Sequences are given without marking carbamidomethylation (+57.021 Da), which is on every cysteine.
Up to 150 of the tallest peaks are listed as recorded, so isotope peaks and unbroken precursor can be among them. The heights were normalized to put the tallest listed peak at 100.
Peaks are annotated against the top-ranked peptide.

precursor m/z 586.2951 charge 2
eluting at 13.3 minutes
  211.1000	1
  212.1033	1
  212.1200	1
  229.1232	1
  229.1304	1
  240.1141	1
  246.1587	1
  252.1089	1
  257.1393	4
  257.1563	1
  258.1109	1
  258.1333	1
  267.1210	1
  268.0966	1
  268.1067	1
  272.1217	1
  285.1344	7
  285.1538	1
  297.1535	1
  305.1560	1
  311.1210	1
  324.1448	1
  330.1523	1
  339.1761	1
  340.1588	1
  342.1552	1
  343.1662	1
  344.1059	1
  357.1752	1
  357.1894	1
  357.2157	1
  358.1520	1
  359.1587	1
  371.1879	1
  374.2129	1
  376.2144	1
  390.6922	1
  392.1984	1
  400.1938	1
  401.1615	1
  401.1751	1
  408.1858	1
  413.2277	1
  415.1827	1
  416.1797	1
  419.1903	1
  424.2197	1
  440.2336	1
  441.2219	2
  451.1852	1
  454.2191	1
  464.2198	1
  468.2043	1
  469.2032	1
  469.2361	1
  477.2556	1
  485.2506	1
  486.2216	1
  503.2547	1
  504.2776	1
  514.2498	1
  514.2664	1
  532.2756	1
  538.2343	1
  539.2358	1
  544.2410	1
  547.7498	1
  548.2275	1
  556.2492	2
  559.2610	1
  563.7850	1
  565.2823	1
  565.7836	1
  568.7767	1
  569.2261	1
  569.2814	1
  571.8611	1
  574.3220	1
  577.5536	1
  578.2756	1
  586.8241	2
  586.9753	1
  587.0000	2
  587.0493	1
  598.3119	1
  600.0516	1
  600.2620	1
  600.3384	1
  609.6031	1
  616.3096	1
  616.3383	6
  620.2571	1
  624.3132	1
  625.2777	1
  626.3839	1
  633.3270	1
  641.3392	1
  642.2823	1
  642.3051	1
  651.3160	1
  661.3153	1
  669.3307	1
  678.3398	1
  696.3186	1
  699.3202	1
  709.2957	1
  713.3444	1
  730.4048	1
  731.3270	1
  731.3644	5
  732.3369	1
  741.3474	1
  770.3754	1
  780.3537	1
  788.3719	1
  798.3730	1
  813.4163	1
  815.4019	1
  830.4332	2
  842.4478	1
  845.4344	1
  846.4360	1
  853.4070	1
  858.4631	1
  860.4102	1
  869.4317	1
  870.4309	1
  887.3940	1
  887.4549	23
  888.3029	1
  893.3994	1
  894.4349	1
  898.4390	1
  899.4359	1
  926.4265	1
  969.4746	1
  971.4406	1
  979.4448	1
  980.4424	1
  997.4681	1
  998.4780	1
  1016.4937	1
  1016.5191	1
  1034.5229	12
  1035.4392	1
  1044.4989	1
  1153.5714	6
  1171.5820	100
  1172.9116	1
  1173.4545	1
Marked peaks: 374.2129 -> y3+ +QAR, 503.2547 -> y4+ +E, 616.3383 -> y5+ +L, 731.3644 -> y6+ +D, 830.4332 -> y7+ +V, 887.4549 -> y8+ +G, 1034.5229 -> y9+ +F, 285.1344 -> b2+ +HF, 342.1552 -> b3+ +G, 441.2219 -> b4+ +V, 556.2492 -> b5+ +D, 669.3307 -> b6+ +L, 798.3730 -> b7+ +E, 926.4265 -> b8+ +Q, 997.4681 -> b9+ +A, 229.1304 -> y2-NH3+, 357.1894 -> y3-NH3+, 1016.5191 -> y9-H2O+, 267.1210 -> b2-H2O+, 324.1448 -> b3-H2O+, 538.2343 -> b5-H2O+, 651.3160 -> b6-H2O+, 257.1393 -> a2+, 413.2277 -> a4+, 641.3392 -> a6+, 770.3754 -> a7+, 898.4390 -> a8+, 969.4746 -> a9+, 1171.5820 -> p+, 272.1217 -> GVD internal, 371.1879 -> LEQ internal, 419.1903 -> FGVD internal, 998.4780 -> b9+ 13C
Candidate: HFGVDLEQAR
Confidence: 0.99
Monoisotopic mass: 1170.5782 Da | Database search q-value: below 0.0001 | Protein: ATPase AAA-2 domain protein (Amuc_0059, B2ULB6) | Residues whose order the peaks leave open: none

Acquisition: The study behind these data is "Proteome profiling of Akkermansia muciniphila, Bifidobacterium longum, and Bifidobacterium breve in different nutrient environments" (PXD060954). The sample was prepared from Akkermansia muciniphila ATCC BAA-835. Digestion of the proteins employed trypsin. Instrument = timsTOF Pro.